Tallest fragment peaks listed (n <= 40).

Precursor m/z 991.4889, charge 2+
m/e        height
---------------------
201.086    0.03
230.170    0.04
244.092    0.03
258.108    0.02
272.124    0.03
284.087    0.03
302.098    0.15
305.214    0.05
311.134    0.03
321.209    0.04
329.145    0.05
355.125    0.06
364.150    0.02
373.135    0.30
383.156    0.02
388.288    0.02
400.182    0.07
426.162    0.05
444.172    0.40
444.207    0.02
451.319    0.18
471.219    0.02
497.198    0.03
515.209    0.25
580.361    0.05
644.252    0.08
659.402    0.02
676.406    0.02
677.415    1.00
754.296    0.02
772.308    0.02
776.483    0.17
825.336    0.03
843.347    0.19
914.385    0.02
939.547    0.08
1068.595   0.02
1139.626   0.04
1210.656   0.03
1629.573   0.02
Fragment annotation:
451.32: y1 +K[TMTpro]
580.36: y2 +E
677.42: y3 +P
776.48: y4 +V
939.55: y5 +Y
1068.60: y6 +E
1139.63: y7 +A
1210.66: y8 +A
302.10: b3 +[Acetyl]-SGD
373.14: b4 +A
444.17: b5 +A
515.21: b6 +A
644.25: b7 +E
772.31: b8 +Q
843.35: b9 +A
914.39: b10 +A
659.40: y3-H2O
284.09: b3-H2O
355.13: b4-H2O
426.16: b5-H2O
497.20: b6-H2O
754.30: b8-H2O
825.34: b9-H2O
201.09: AE internal
244.09: GDA internal
258.11: EQ internal
272.12: AAE internal
311.13: AEQ-H2O internal
329.15: AEQ internal
364.15: AEY internal
400.18: AAEQ internal
305.21: whole tag
Peptide matches: {"[Acetyl]-SGDAAAEQAAEYVPEK[TMTpro]": "99%"}
Modified residues: acetylation on the N-terminus and a TMTpro tag on K16 | Molecular formula: C79[13C]7H133N19[15N]2O32 | Theoretical neutral mass: 1980.9601 Da | Matched intensity: 95% | Source protein: Cleavage stimulation factor subunit 3 (Cstf3, Q99LI7) | Location: 2-17 | Protein's organism: Mus musculus | Order taken from the database: S1-D3

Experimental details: The sample was prepared from Mus musculus. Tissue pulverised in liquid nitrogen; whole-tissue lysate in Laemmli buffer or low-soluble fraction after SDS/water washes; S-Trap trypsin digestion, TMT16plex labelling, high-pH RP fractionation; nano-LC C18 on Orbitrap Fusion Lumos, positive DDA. Recorded for this sample: strain: C57BL/6J; genotype: wild type; mixed in run: ages 6, 15, 24 and 30 months. Proteins were digested with trypsin. Instrument used: Orbitrap Fusion Lumos.